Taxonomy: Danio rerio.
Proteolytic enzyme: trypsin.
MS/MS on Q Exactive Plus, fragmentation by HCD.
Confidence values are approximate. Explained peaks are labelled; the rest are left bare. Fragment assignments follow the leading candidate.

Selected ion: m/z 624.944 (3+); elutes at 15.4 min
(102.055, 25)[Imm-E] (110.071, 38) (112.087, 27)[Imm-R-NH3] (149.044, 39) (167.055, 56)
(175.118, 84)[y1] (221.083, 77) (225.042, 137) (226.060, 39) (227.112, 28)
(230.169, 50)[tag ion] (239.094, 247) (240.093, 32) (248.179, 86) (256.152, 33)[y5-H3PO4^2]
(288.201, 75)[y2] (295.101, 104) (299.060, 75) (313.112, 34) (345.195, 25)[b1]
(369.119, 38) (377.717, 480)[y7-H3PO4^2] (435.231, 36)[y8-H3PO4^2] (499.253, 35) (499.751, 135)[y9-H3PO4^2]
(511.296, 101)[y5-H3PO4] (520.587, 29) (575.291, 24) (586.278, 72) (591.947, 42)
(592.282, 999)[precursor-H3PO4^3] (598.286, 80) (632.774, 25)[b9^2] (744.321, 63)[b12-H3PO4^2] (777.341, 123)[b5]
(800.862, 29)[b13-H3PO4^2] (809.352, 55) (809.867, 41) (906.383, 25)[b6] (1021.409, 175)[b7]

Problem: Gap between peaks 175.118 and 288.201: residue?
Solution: It works out to 113.083, which fits leucine or isoleucine (L/I) (residue mass 113.084).

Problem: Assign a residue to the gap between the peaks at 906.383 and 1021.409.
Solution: The separation is 115.026, consistent with aspartate (D) at residue mass 115.027.

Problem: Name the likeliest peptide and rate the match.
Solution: (tmt)-DESTDEDSRPGS(ph)LR, 98%

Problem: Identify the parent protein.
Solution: Insulin receptor substrate 2-B (irs4b, A0A8M3B1G1), residues 580 to 593.